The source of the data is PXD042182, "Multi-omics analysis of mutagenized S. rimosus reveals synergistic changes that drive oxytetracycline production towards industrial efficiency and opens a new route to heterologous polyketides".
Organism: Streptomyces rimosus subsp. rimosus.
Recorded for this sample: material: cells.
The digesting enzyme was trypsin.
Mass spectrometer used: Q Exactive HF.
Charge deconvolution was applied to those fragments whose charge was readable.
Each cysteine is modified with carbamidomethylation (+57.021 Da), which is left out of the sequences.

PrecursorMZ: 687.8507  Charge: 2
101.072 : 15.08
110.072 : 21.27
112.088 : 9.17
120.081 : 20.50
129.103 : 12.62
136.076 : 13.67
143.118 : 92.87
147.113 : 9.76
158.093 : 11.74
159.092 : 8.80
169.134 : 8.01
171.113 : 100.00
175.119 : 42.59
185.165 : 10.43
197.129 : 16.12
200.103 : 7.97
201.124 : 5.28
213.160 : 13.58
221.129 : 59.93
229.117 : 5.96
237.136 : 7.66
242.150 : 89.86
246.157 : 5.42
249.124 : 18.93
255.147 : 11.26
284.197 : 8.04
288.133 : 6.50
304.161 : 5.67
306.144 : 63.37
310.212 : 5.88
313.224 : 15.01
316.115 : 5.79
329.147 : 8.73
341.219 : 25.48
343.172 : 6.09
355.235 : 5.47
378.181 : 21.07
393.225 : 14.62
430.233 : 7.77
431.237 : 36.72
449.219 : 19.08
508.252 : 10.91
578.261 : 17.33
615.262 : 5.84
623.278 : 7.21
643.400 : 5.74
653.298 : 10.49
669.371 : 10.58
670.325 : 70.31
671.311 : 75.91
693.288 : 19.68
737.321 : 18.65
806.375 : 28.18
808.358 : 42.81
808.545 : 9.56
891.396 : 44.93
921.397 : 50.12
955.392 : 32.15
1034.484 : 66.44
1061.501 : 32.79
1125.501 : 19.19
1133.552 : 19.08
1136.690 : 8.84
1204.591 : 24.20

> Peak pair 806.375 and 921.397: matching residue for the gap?
The gap equals 115.022 and corresponds to aspartate (D), which has a residue mass of 115.027.

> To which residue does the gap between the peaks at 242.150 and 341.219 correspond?
The gap comes to 99.069. The residue that fits is valine (V), residue mass 99.068.

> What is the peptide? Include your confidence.
AVAVLDLDEAACK (confidence 99%)

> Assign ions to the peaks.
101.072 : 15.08 unassigned
110.072 : 21.27 unassigned
112.088 : 9.17 unassigned
120.081 : 20.50 unassigned
129.103 : 12.62 y1-H2O+
136.076 : 13.67 unassigned
143.118 : 92.87 a2+
147.113 : 9.76 y1+
158.093 : 11.74 unassigned
159.092 : 8.80 unassigned
169.134 : 8.01 unassigned
171.113 : 100.00 b2+
175.119 : 42.59 unassigned
185.165 : 10.43 unassigned
197.129 : 16.12 unassigned
200.103 : 7.97 unassigned
201.124 : 5.28 unassigned
213.160 : 13.58 unassigned
221.129 : 59.93 unassigned
229.117 : 5.96 unassigned
237.136 : 7.66 unassigned
242.150 : 89.86 b3+
246.157 : 5.42 unassigned
249.124 : 18.93 unassigned
255.147 : 11.26 unassigned
284.197 : 8.04 internal AVL
288.133 : 6.50 unassigned
304.161 : 5.67 unassigned
306.144 : 63.37 unassigned
310.212 : 5.88 unassigned
313.224 : 15.01 a4+
316.115 : 5.79 internal DEA
329.147 : 8.73 unassigned
341.219 : 25.48 b4+
343.172 : 6.09 unassigned
355.235 : 5.47 unassigned
378.181 : 21.07 y3+
393.225 : 14.62 unassigned
430.233 : 7.77 unassigned
431.237 : 36.72 unassigned
449.219 : 19.08 y4+
508.252 : 10.91 unassigned
578.261 : 17.33 y5+
615.262 : 5.84 unassigned
623.278 : 7.21 unassigned
643.400 : 5.74 unassigned
653.298 : 10.49 unassigned
669.371 : 10.58 unassigned
670.325 : 70.31 unassigned
671.311 : 75.91 unassigned
693.288 : 19.68 y6+
737.321 : 18.65 unassigned
806.375 : 28.18 y7+
808.358 : 42.81 unassigned
808.545 : 9.56 unassigned
891.396 : 44.93 unassigned
921.397 : 50.12 y8+
955.392 : 32.15 unassigned
1034.484 : 66.44 y9+
1061.501 : 32.79 unassigned
1125.501 : 19.19 unassigned
1133.552 : 19.08 y10+
1136.690 : 8.84 unassigned
1204.591 : 24.20 y11+

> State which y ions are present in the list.
y1, y3, y4, y5, y6, y7, y8, y9, y10 and y11.

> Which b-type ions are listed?
b2, b3 and b4.